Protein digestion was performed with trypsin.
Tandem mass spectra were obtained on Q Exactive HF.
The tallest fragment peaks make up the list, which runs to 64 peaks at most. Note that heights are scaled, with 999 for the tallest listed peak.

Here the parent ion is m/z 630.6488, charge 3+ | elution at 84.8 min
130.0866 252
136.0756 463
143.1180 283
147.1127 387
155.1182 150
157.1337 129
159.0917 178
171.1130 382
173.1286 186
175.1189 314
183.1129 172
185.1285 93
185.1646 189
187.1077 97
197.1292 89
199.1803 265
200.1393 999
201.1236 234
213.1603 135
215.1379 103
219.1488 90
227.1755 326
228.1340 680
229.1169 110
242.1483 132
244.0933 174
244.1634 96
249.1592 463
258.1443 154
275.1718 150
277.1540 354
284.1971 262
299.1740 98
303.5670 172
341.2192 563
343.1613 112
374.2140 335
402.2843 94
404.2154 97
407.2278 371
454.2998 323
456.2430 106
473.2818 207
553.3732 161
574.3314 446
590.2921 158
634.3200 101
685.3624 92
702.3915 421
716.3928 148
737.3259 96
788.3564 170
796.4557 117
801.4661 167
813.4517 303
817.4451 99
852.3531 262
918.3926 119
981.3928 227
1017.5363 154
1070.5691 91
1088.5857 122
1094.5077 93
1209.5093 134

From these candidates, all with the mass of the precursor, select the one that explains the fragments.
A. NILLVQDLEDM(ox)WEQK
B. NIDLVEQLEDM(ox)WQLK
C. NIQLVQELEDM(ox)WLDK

Option A, NILLVQDLEDM(ox)WEQK.

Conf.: 0.99
Fragment matches:
200.1393  a(2)
228.1340  b(2)
341.2192  b(3)
147.1127  y(1)
454.2998  b(4)
852.3531  y(6)
130.0866  y(1)-NH3
981.3928  y(7)
159.0917  immonium W
788.3564  y(6)-CH4SO
553.3732  b(5)
590.2921  y(4)
258.1443  y(2)-NH3
275.1718  y(2)
1209.5093  y(9)
796.4557  b(7)
343.1613  VQD internal
456.2430  LVQD internal
404.2154  y(3)
737.3259  y(5)
Likely co-fragmented peptide: LYIGLAGLATDVQTVAQR/3 at m/z 630.35, with y(1) 175.1189, b(2) 277.1540, y(3) 374.2140, y(4) 473.2818, y(5) 574.3314, y(6) 702.3915, y(9) 1017.5363